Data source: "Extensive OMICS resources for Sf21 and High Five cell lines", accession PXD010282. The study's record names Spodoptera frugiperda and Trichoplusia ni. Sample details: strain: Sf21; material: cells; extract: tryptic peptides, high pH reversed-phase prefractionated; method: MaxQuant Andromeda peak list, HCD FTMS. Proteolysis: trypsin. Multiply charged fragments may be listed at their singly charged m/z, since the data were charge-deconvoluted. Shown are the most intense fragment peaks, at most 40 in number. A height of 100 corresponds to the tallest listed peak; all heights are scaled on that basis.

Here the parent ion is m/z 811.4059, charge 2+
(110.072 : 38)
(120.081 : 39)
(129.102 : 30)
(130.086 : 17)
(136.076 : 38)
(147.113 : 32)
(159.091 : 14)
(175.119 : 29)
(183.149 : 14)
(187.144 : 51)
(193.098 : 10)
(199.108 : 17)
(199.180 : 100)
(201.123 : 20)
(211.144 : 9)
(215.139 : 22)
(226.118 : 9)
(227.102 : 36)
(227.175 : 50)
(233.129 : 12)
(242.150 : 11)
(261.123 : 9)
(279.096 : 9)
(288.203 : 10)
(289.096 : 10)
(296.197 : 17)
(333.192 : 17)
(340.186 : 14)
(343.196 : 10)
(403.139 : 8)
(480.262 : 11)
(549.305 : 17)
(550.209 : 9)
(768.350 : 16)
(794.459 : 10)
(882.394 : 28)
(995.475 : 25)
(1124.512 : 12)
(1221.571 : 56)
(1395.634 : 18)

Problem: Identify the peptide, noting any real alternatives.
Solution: {"LLSSPEINC[+57.0215]QFWK": "99%"}

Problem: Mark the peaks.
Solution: 199.18 = a2, 1221.57 = y9, 227.18 = b2, 120.08 = immonium F, 227.10 = int(PE), 147.11 = y1, 129.10 = y1-H2O, 882.39 = y6, 995.48 = y7, 201.12 = int(LS), 1395.63 = y11, 130.09 = y1-NH3, 296.20 = b3-H2O, 333.19 = y2, 199.11 = int(PE-CO), 768.35 = y5, 340.19 = int(PEI), 159.09 = immonium W, 1124.51 = y8, 480.26 = y3, 289.10 = int(C[+57.0215]Q), 550.21 = int(NC[+57.0215]QF), 403.14 = int(NC[+57.0215]Q)

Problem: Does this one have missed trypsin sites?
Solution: Count: 0.

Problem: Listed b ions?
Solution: b2.

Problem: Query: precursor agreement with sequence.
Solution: From the calculated m/z, 811.4058, an error of +0.1 ppm follows.

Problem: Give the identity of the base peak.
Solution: m/z 199.180 corresponds to a2, i.e. the first 2 residues (LL), charge 1+, minus CO.